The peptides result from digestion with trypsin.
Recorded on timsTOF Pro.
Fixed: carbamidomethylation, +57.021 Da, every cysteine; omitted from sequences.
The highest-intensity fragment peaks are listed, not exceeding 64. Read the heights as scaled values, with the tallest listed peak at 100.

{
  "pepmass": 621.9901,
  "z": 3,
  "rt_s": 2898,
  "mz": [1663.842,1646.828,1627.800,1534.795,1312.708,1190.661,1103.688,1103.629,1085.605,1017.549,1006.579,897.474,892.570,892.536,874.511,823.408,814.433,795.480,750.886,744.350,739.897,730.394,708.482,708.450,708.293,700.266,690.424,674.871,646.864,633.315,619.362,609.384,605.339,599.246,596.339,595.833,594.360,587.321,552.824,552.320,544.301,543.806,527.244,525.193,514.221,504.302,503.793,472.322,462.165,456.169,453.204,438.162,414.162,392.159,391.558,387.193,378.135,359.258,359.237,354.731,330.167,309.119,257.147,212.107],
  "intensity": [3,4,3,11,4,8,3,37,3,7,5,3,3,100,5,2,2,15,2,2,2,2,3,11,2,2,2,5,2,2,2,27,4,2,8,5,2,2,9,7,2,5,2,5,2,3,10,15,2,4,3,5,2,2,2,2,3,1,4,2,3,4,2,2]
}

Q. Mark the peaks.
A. 359.24 [y3 +ALR] | 472.32 [y4 +L] | 609.38 [y5 +H] | 708.45 [y6 +V] | 354.73 [y6²⁺] | 795.48 [y7 +S] | 892.54 [y8 +P] | 1006.58 [y9 +N] | 503.79 [y9²⁺] | 1103.63 [y10 +P] | 552.32 [y10²⁺] | 1190.66 [y11 +S] | 595.83 [y11²⁺] | 674.87 [y13²⁺ +GT] | 1534.80 [y15 +GE] | 1663.84 [y16 +E] | 330.17 [b3 +SLE] | 543.81 [y10-NH3²⁺] | 587.32 [y11-NH3²⁺] | 730.39 [y14-H2O²⁺] | 1646.83 [y16-NH3] | 823.41 [y16-H2O²⁺] | 744.35 [b15-H2O²⁺] | 605.34 [internal PSVHLA] | 552.82 [y10²⁺ 13C]

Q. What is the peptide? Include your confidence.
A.
  SLEGEGTSPNPSVHLALR | high

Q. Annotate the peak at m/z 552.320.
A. m/z 552.320 is due to y10²⁺, that is, the last 10 residues (PNPSVHLALR), charge 2+.

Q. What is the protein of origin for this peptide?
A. Transcobalamin II (LOC115200189, A0A673ZT53, Salmo trutta), residues 40 to 57 (shared; other genes: 1).

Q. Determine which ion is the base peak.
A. m/z: 892.536 | Ion: y8 | Description: the last 8 residues (PSVHLALR), charge 1+

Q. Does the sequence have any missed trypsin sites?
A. None were missed.